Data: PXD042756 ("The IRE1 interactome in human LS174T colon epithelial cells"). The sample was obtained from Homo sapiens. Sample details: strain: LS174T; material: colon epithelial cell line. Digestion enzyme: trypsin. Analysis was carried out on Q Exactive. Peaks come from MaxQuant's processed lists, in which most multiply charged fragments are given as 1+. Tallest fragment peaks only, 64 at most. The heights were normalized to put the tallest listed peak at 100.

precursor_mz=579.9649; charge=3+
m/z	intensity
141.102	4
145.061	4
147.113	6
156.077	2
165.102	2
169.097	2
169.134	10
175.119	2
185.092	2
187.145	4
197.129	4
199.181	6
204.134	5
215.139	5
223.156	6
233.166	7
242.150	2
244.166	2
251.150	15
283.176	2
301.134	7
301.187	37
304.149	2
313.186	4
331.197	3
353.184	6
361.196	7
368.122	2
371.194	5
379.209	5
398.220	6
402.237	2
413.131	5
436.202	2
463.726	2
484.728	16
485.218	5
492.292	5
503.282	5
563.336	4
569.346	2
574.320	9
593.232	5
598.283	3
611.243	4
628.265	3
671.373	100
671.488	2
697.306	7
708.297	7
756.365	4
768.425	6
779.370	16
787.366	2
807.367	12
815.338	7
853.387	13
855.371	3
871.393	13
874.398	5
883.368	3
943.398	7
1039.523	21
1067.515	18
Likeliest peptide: LFHDDKDPVPATTPGK (confidence 0.99)
Modifications: none
Mass error: -0.3 ppm
Matched intensity: 60%
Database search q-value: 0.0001
Species: Homo sapiens
Measured neutral mass: 1736.873 Da
Cleavage: one end was not made by the enzyme
Peak assignments:
141.102	4	int(PA-CO)
145.061	4	unassigned
147.113	6	y1
156.077	2	unassigned
165.102	2	unassigned
169.097	2	int(PA)
169.134	10	int(PV-CO)
175.119	2	unassigned
185.092	2	unassigned
187.145	4	unassigned
197.129	4	int(PV)
199.181	6	unassigned
204.134	5	y2
215.139	5	unassigned
223.156	6	unassigned
233.166	7	a2
242.150	2	unassigned
244.166	2	unassigned
251.150	15	unassigned
283.176	2	y3-H2O
301.134	7	unassigned
301.187	37	y3
304.149	2	unassigned
313.186	4	unassigned
331.197	3	unassigned
353.184	6	unassigned
361.196	7	unassigned
368.122	2	int(HDD)
371.194	5	int(PATT)
379.209	5	unassigned
398.220	6	b3
402.237	2	y4
413.131	5	unassigned
436.202	2	b7^2
463.726	2	unassigned
484.728	16	b8^2
485.218	5	unassigned
492.292	5	unassigned
503.282	5	y5
563.336	4	unassigned
569.346	2	unassigned
574.320	9	y6
593.232	5	unassigned
598.283	3	unassigned
611.243	4	unassigned
628.265	3	b5
671.373	100	y7
671.488	2	unassigned
697.306	7	unassigned
708.297	7	unassigned
756.365	4	b6
768.425	6	unassigned
779.370	16	unassigned
787.366	2	unassigned
807.367	12	unassigned
815.338	7	unassigned
853.387	13	b7-H2O
855.371	3	unassigned
871.393	13	b7
874.398	5	unassigned
883.368	3	unassigned
943.398	7	unassigned
1039.523	21	a9
1067.515	18	b9